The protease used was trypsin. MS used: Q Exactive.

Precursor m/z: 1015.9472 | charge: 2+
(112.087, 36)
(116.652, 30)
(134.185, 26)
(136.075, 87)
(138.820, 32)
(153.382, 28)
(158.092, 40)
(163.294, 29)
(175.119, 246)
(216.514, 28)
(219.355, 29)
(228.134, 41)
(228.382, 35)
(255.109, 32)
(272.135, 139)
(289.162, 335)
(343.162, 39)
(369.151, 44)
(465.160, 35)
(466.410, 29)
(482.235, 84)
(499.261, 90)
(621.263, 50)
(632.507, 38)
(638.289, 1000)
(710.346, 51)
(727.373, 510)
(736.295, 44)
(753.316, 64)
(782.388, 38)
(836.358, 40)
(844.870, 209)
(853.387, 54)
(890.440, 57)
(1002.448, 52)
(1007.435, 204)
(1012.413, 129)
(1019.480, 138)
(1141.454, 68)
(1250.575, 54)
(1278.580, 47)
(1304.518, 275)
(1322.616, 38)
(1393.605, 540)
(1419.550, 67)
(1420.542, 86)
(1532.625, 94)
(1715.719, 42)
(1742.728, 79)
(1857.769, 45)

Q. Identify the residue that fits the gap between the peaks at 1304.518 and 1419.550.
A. With a residue mass of 115.027, aspartate (D) matches the gap of 115.032.

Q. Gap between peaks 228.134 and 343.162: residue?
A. The observed gap, 115.028, agrees with the residue mass of aspartate (D), 115.027.

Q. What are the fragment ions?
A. {"175.119": "y1", "289.162": "y2", "638.289": "y5", "753.316": "y6", "1012.413": "y8", "1141.454": "y9", "1304.518": "y10", "1419.550": "y11", "1532.625": "y12", "844.870": "y13++", "228.134": "b2", "343.162": "b3", "499.261": "b4", "727.373": "b6", "890.440": "b7", "1019.480": "b8", "1278.580": "b10", "1393.605": "b11", "1742.728": "b14", "158.092": "y1-NH3", "272.135": "y2-NH3", "621.263": "y5-NH3", "736.295": "y6-NH3", "836.358": "y13-NH3++", "482.235": "b4-NH3", "710.346": "b6-NH3", "1002.448": "b8-NH3", "1250.575": "a10", "1007.435": "p-NH3++", "465.160": "internal DGYE", "112.087": "immonium R-NH3", "136.075": "immonium Y", "1420.542": "y11 13C"}

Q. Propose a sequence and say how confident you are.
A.
  LNDRLDYEC(cam)VDGYENR - 99%

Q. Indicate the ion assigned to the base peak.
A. The peak at m/z 638.289 is y5: the last 5 residues (GYENR), charge 1+.